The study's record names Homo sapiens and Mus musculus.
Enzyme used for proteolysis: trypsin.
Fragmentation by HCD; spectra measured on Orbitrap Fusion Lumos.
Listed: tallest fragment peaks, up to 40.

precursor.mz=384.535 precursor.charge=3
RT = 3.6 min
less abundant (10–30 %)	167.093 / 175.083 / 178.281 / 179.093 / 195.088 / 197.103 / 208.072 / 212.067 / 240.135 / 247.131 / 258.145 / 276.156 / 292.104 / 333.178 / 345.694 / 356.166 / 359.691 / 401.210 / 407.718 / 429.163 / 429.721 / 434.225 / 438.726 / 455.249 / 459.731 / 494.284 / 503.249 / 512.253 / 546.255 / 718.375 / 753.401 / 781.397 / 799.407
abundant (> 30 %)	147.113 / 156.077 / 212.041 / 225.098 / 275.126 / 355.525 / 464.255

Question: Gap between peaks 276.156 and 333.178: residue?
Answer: With a residue mass of 57.021, glycine (G) matches the gap of 57.022.

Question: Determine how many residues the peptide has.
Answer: It contains 10 residues.

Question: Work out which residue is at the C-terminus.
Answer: The residue is lysine (K).

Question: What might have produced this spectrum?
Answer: SHVRTHTGEK, confident, 99%

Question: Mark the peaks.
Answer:
147.113 y1
167.093 y3 2+
197.103 a2
225.098 b2
258.145 y2-H2O
276.156 y2
333.178 y3
355.525 y9 3+
359.691 b6 2+
401.210 b7-H2O 2+
429.721 b8-H2O 2+
434.225 y4
438.726 b8 2+
455.249 y8-H2O 2+
464.255 y8 2+
494.284 internal HVRT
503.249 b9 2+
718.375 b6